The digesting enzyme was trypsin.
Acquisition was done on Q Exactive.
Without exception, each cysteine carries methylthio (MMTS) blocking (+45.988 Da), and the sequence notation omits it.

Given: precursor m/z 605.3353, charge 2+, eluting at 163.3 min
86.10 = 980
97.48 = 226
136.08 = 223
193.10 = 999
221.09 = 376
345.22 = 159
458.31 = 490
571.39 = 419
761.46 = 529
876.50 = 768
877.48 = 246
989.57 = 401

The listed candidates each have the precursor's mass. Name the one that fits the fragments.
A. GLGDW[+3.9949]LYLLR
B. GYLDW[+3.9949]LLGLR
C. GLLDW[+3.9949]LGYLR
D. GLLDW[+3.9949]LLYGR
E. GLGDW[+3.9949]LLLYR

Choice B (GYLDW[+3.9949]LLGLR). Matched fragment ions of the b and y series: 0 for A, 7 for B, 0 for C, 0 for D and 0 for E.

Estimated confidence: 90%
Explained peaks:
86.10,imm. L/I
136.08,imm. Y
193.10,a2
221.09,b2
345.22,y3
458.31,y4
571.39,y5
761.46,y6
876.50,y7
989.57,y8